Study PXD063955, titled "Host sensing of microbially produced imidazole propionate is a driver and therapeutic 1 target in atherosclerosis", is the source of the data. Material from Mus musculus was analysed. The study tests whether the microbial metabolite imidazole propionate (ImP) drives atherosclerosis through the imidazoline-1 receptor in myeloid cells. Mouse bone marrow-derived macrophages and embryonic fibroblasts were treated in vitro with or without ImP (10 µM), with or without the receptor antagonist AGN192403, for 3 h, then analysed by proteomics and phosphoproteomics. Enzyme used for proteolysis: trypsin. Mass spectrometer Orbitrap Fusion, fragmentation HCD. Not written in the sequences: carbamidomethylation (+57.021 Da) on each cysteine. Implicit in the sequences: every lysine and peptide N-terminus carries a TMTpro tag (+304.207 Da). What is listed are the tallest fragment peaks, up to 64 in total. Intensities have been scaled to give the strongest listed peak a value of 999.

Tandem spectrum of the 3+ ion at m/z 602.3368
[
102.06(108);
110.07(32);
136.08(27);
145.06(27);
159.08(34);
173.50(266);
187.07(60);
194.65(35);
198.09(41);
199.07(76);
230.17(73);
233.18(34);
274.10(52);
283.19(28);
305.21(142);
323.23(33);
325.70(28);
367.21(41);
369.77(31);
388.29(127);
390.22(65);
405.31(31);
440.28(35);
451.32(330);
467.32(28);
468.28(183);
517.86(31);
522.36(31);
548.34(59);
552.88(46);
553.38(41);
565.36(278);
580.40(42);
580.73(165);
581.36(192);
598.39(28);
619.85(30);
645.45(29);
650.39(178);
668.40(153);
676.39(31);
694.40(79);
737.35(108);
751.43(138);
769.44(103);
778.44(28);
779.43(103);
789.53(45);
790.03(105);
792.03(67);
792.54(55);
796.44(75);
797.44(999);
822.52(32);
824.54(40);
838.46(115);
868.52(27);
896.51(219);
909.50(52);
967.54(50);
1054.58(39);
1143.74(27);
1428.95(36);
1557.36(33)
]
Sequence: YLSEVASGENK
Estimated confidence: firm
Modified residues: only the fixed ones
Molecular formula: C67[13C]14H131N15[15N]4O26
Theoretical neutral mass: 1803.9864 Da
Error: +1.2 ppm
Bond coverage: 10 of 10
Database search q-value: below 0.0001
Protein: 14-3-3 protein beta/alpha (Ywhab, Q9CQV8)
Protein positions: 130-140
Protein's organism: Mus musculus
Order not shown by the fragments: none
Fragment matches: 451.32 (y1+); 565.36 (y2+); 283.19 (y2++); 694.40 (y3+); 751.43 (y4+); 838.46 (y5+); 909.50 (y6+); 468.28 (b1+); 581.36 (b2+); 668.40 (b3+); 797.44 (b4+); 896.51 (b5+); 967.54 (b6+); 1054.58 (b7+); 548.34 (y2-NH3+); 676.39 (y3-H2O+); 367.21 (y4-H2O++); 650.39 (b3-H2O+); 779.43 (b4-H2O+); 440.28 (a1+); 769.44 (a4+); 868.52 (a5+); 145.06 (SG internal); 159.08 (AS internal); 187.07 (GE internal); 274.10 (SGE internal); 102.06 (imm E); 136.08 (imm Y); 305.21 (intact tag)